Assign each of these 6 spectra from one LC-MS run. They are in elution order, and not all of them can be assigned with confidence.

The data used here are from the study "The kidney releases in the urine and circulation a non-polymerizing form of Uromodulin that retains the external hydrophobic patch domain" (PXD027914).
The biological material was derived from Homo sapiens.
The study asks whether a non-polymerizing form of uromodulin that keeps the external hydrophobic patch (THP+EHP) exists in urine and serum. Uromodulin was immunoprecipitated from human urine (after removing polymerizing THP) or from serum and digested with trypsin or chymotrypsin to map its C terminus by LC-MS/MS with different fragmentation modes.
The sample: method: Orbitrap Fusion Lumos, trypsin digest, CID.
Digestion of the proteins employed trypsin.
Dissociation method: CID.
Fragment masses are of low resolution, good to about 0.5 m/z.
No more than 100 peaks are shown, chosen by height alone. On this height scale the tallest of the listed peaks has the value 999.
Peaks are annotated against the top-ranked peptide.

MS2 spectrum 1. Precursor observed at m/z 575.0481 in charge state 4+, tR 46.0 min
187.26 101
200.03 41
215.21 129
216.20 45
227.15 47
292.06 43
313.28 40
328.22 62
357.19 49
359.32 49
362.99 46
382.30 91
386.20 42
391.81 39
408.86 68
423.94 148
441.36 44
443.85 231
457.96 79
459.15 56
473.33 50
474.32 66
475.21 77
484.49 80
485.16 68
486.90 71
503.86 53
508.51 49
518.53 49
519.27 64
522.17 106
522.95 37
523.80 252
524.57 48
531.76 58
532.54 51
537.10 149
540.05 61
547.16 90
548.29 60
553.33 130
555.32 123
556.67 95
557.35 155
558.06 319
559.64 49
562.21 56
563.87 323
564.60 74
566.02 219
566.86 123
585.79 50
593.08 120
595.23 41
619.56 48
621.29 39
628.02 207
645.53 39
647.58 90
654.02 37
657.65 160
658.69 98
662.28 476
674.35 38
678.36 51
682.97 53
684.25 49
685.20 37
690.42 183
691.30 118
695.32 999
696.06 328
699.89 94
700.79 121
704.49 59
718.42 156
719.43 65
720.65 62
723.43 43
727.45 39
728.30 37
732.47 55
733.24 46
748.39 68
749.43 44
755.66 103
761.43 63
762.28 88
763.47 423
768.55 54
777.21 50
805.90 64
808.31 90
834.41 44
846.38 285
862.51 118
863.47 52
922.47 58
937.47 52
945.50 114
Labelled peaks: nothing assigned
Possible sequences: unidentified
Measured neutral mass: 2296.163 Da

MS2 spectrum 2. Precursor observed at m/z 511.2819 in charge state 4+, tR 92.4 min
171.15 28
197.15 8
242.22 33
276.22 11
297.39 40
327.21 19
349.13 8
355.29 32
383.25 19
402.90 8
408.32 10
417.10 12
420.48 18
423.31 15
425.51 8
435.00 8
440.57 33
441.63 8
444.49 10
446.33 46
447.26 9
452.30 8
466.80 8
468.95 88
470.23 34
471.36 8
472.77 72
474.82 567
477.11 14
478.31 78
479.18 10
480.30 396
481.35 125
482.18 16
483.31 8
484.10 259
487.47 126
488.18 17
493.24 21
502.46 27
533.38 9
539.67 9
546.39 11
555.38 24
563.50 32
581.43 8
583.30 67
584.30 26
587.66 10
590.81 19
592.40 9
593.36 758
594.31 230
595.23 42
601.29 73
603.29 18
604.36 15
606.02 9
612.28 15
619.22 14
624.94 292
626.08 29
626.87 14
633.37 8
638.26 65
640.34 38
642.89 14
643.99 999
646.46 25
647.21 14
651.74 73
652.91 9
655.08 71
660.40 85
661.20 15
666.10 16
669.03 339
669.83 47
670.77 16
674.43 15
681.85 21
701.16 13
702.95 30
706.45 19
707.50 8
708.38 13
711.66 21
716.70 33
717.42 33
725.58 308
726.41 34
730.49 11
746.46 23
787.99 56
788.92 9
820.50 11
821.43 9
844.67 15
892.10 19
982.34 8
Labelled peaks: nothing assigned
Possible sequences: not identified
Measured neutral mass: 2041.098 Da

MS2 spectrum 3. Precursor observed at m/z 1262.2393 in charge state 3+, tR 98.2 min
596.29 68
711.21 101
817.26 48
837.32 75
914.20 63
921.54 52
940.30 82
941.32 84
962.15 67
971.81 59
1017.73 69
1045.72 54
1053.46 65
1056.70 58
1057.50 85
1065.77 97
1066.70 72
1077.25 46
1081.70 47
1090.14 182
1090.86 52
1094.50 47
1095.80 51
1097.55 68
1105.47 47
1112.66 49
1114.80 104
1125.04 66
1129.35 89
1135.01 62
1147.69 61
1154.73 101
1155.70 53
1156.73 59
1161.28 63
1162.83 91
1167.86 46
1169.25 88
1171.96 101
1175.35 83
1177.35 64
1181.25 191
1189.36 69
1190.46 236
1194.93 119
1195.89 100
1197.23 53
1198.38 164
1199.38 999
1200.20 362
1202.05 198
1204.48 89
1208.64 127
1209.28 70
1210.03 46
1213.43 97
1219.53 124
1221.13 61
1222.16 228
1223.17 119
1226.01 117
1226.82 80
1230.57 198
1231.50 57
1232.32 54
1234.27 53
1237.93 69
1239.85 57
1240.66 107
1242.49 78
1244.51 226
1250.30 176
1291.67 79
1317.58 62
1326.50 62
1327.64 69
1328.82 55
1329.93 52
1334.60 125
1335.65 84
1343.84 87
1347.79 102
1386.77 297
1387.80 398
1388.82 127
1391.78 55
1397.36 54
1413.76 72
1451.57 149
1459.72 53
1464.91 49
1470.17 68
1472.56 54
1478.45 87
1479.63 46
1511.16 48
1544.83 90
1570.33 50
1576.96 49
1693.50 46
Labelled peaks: nothing assigned
Possible sequences: no peptide assigned
Measured neutral mass: 3783.696 Da

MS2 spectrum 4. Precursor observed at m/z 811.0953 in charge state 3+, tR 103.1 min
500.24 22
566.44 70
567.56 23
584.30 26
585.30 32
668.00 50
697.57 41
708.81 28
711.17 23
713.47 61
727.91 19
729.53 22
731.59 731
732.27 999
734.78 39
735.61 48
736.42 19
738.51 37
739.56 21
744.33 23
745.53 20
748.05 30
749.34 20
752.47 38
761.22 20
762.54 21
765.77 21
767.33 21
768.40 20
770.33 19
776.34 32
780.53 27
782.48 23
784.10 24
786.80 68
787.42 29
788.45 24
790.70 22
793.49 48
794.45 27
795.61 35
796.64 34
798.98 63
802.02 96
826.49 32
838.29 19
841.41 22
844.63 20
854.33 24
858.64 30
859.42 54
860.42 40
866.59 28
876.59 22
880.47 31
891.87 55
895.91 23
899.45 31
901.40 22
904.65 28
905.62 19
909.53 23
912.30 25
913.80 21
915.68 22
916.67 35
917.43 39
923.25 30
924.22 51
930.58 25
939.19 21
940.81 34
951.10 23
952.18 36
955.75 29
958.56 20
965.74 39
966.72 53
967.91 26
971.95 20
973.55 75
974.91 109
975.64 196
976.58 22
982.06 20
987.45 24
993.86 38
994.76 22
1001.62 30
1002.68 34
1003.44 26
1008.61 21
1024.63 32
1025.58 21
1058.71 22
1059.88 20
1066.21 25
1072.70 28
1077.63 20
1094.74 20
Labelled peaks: nothing assigned
Possible sequences: unknown
Measured neutral mass: 2430.264 Da

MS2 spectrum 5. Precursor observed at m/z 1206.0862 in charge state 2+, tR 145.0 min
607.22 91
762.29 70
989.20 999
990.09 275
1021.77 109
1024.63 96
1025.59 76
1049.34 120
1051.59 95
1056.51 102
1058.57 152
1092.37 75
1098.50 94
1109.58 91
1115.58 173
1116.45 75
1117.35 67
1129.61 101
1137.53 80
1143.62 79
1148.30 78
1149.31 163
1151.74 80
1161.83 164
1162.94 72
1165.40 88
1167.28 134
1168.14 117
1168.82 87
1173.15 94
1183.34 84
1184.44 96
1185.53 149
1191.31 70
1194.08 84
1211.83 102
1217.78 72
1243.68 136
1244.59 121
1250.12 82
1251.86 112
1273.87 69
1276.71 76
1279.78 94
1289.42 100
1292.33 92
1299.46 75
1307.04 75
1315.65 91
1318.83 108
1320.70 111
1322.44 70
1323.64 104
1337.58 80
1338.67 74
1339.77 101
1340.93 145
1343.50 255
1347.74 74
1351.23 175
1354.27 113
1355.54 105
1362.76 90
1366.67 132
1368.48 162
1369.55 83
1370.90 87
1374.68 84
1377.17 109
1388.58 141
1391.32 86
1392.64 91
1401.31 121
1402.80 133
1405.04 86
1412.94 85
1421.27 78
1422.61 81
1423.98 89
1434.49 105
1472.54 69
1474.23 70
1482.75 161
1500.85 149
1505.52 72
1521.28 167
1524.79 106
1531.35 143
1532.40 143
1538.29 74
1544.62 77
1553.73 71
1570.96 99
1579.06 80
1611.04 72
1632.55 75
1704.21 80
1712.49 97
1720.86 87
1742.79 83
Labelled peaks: nothing assigned
Possible sequences: no confident match
Measured neutral mass: 2410.158 Da

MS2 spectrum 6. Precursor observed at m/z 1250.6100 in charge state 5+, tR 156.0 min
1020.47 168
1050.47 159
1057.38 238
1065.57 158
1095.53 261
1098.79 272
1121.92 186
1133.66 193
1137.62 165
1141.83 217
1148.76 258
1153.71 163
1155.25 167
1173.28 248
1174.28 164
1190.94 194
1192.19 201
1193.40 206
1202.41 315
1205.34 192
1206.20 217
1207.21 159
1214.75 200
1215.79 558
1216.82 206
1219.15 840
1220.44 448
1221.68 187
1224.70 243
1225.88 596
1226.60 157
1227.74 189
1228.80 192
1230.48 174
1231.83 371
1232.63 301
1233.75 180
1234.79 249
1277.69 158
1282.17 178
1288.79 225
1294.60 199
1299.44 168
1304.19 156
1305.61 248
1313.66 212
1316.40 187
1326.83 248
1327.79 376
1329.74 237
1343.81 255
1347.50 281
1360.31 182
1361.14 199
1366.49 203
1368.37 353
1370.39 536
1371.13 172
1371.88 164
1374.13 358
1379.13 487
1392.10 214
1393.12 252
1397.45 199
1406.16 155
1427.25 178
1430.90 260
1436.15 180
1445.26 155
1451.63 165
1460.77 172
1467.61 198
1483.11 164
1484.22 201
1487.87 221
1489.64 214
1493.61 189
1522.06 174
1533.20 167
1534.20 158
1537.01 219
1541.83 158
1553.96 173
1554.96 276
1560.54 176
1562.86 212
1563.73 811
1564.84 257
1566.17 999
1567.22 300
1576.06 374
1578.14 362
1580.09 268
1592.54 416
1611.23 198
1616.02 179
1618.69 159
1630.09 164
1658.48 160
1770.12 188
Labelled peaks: nothing assigned
Possible sequences: unidentified
Measured neutral mass: 6248.014 Da